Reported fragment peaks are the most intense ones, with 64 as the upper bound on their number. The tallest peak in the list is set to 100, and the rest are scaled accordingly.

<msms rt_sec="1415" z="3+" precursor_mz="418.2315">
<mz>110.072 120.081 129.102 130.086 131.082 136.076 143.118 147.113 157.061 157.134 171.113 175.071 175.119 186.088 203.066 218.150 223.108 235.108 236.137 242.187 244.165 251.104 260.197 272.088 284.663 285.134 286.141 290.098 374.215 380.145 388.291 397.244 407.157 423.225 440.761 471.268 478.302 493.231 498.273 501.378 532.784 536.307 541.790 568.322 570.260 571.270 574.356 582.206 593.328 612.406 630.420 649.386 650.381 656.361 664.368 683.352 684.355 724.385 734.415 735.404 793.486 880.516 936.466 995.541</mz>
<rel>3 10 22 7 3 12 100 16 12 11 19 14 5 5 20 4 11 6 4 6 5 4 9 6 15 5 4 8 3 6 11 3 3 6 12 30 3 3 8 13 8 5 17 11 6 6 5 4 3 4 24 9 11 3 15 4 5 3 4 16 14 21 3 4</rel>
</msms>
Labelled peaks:
| m/z | ion |
|---|---|
| 143.118 | a2 |
| 630.420 | y5 |
| 129.102 | y1-H2O |
| 880.516 | y7 |
| 203.066 | SD internal |
| 171.113 | b2 |
| 541.790 | y9++ |
| 147.113 | y1 |
| 793.486 | y6 |
| 175.071 | SD-CO internal |
| 501.378 | y4 |
| 440.761 | y7++ |
| 136.076 | Y immonium |
| 223.108 | SY-CO internal |
| 388.291 | y3 |
| 260.197 | y2 |
| 532.784 | y9-H2O++ |
| 498.273 | y8++ |
| 290.098 | SDS internal |
| 130.086 | y1-NH3 |
| 380.145 | SYE internal |
| 242.187 | y2-H2O |
| 272.088 | SDS-H2O internal |
| 251.104 | SY internal |
| 995.541 | y8 |
| 612.406 | y5-H2O |
| 397.244 | y6++ |
| 493.231 | SYEI internal |
Ranked matches:
#1 GISDSYEIKIK (prob. 0.99)
Error: +1.3 ppm
Share of listed intensity explained: 62%
Bond coverage: 9 of 10
Measured neutral mass: 1251.673 Da
Order taken from the database: G1-I2
Probably mixed in: FHLDGIPPAQR (3+), giving y1 175.119, b2 285.134, y3 374.215, y4 471.268, y5 568.322, b6 683.352

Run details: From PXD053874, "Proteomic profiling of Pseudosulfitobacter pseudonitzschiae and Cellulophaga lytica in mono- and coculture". Species listed for the study: Cellulophaga lytica and Pseudosulfitobacter pseudonitzschiae. Sample details: material: cells from agar colonies; medium: RMAR agar (1.2% agar). Proteolysis: trypsin. Precursors were fragmented using HCD; instrument: Orbitrap Exploris 480.